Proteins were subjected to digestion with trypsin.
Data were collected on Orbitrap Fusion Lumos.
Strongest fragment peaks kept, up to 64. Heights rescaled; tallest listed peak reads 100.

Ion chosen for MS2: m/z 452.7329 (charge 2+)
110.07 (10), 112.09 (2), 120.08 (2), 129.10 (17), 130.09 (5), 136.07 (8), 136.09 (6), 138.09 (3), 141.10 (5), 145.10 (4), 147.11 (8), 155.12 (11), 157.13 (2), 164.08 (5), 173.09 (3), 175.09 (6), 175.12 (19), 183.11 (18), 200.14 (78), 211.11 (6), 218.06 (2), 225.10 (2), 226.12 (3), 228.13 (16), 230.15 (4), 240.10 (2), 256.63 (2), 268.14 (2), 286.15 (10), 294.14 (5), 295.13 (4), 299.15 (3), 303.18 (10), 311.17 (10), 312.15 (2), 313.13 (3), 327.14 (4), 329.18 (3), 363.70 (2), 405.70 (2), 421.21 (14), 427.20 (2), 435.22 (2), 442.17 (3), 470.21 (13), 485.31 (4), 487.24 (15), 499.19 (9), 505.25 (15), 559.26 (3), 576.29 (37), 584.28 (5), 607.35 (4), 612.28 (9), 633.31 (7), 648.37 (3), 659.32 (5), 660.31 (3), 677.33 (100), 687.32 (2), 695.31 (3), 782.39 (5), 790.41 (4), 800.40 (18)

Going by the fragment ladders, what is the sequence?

A neutral mass of 903.451 Da follows from the precursor at m/z 452.7329 with charge 2+.

y ladder (C-terminus first), start = water + proton (19.018):
y1 175.12: +156.10 = R
y2 303.18: +128.06 = Q
y? 505.25: +202.07 = possibly A + M, or D + S
y? 576.29: +71.04 = A
y? 677.33: +101.04 = T
y? 790.41: +113.08 = L/I
Last y ion to MH+: 114.05 = N

The b series is read from the N-terminus and starts from a proton (1.007):
b2 228.13: +227.12 = possibly A + R, or L/I + N, or Q + V
b3 329.18: +101.05 = T

The steps fix NLTA<gap 202.07>QR, where a mass stands for residues that they leave open. L stands for leucine or isoleucine, which have the same mass.

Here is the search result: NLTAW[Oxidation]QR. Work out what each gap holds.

W[Oxidation] weighs 202.074, for the gap of 202.07.
The peptide's calculated mass is 903.456 Da.

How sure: 90%
Explained peaks: 175.12 y1, 303.18 y2, 505.25 y3, 576.29 y4, 677.33 y5, 790.41 y6, 228.13 b2, 329.18 b3, 286.15 y2-NH3, 487.24 y3-H2O, 559.26 y4-NH3, 659.32 y5-H2O, 660.31 y5-NH3, 211.11 b2-NH3, 311.17 b3-H2O, 312.15 b3-NH3, 584.28 b5-H2O, 200.14 a2, 145.10 internal TA-CO, 173.09 internal TA, 112.09 imm(R-NH3)